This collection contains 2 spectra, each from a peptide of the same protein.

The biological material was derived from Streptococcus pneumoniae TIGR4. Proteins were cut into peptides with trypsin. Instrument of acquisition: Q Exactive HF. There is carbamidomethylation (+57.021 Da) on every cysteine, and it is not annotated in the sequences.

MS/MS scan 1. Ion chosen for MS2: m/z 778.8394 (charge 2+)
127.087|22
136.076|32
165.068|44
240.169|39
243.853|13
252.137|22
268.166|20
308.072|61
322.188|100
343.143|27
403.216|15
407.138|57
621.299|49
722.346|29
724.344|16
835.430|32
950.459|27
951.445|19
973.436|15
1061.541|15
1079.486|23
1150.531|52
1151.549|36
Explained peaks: 322.188 -> y2; 621.299 -> y5; 722.346 -> y6; 835.430 -> y7; 950.459 -> y8; 1079.486 -> y9; 1150.531 -> y10; 308.072 -> b2; 407.138 -> b3; 343.143 -> b3-64
Rank 1: M(ox)CVAEDITPSDFR
How sure: very high, 99%

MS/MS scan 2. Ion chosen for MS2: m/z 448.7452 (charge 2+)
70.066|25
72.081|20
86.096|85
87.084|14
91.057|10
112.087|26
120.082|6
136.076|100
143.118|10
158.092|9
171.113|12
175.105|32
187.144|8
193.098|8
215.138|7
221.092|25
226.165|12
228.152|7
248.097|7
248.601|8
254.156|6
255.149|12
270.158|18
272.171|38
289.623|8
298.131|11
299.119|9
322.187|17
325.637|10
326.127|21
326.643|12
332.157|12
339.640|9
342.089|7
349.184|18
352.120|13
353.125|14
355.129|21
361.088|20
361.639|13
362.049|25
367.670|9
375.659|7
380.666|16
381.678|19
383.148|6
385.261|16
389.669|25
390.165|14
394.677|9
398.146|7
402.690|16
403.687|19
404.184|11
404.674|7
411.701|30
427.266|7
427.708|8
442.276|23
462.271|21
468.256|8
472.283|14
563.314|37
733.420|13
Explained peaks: 349.184 -> y3; 462.271 -> y4; 563.314 -> y5; 733.420 -> y7; 221.092 -> b2; 158.092 -> y1-17; 332.157 -> y3-17; 193.098 -> a2; 86.096 -> imm(L/I); 112.087 -> imm(R-17); 136.076 -> imm(Y)
Rank 1: YGITISSR
How sure: very high, 99%

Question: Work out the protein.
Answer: Riboflavin biosynthesis protein RibBA (ribAB, A0A0H2UN41).

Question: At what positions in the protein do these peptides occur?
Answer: MCVAEDITPSDFR (109-121), YGITISSR (363-370).

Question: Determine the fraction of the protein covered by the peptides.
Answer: covered=21; length=401 residues; coverage=5%